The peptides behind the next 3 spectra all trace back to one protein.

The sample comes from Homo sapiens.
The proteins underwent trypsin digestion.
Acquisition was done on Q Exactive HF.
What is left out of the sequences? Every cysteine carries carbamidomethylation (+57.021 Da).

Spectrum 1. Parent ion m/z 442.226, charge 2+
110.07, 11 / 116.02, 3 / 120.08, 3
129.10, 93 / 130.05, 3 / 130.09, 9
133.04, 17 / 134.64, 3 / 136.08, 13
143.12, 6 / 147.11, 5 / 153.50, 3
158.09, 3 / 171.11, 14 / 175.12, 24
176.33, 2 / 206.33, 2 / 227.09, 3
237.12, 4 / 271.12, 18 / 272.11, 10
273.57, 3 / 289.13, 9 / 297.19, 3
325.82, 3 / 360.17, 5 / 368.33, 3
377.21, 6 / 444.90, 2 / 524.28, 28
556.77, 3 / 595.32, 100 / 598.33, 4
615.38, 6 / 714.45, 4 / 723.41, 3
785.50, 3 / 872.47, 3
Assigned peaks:
- y5, 595.32
- y4, 524.28
- y1, 175.12
- b2-H2O, 271.12
- a1, 133.04
- b2-NH3, 272.11
- b2, 289.13
- y3, 377.21
- b3, 360.17
- y6, 723.41
- y1-NH3, 158.09
- Imm-F, 120.08
Possible peptides: {"CKAFTTR": "near certain, 99%"}

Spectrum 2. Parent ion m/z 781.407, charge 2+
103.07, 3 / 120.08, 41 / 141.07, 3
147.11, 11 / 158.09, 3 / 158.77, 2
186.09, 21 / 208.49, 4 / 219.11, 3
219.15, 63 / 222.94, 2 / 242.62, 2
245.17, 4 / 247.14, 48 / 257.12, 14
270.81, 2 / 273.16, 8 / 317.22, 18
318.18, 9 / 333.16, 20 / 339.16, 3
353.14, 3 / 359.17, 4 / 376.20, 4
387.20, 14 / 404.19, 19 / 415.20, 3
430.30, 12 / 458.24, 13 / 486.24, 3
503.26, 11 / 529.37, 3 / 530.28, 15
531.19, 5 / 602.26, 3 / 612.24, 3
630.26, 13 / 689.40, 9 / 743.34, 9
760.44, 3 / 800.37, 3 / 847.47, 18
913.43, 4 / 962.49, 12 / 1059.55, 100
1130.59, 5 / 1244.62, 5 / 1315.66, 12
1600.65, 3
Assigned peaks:
- y10, 1059.55
- a2, 219.15
- b2, 247.14
- Imm-F, 120.08
- internal AN, 186.09
- internal FAN, 333.16
- internal FANA, 404.19
- y8, 847.47
- y3, 317.22
- y10 2+, 530.28
- internal ANA, 257.12
- internal PDSACV, 630.26
- y13, 1315.66
- y9, 962.49
- y4, 430.30
- y1, 147.11
- b5, 503.26
- b3, 318.18
- y6, 689.40
- y11, 1130.59
- internal PDSAC, 531.19
- y12, 1244.62
- internal FA, 219.11
- y7, 760.44
- b5-NH3, 486.24
- b4-NH3, 415.20
- y5, 529.37
- internal AN-CO, 158.09
Possible peptides: {"VFANAPDSACVIGLK": "near certain, 99%"}

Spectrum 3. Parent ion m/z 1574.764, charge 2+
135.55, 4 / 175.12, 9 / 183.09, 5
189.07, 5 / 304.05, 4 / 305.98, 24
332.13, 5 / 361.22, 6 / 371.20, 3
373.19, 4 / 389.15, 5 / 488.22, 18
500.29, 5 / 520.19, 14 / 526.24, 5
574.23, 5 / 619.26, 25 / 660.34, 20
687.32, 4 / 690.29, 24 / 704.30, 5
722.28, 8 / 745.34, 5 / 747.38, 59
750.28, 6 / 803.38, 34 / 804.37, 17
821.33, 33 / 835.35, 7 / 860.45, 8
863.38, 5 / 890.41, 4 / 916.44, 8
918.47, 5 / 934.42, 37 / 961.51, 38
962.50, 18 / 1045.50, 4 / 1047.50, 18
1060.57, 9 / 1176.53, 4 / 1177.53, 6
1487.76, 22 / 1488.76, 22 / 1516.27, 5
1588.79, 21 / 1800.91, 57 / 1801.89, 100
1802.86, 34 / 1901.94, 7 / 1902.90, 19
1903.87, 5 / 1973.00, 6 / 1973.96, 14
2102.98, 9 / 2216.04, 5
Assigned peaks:
- y7, 747.38
- y17, 1800.91
- y9, 961.51
- b9, 934.42
- b8, 821.33
- b6, 619.26
- y14 13C, 1488.76
- y14, 1487.76
- y15, 1588.79
- y6, 660.34
- b10, 1047.50
- b5, 520.19
- y1, 175.12
- y10, 1060.57
- y8, 860.45
- y18, 1901.94
- b7, 750.28
- y3, 361.22
- y19, 1973.00
- b11 13C, 1177.53
- b2, 189.07
- internal MEA, 332.13
- internal GMEA, 389.15
- b11, 1176.53
Possible peptides: {"MGMEAVMALLEATPDTPACVVTLSGNQSVR": "near certain, 99%"}

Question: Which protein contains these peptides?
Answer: ATP-dependent 6-phosphofructokinase, liver type (PFKL, P17858).

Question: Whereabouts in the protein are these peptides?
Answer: CKAFTTR (89-95), MGMEAVMALLEATPDTPACVVTLSGNQSVR (316-345), VFANAPDSACVIGLK (699-713).

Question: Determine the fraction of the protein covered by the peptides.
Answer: The protein has 780 residues and they cover 52 of them (7%).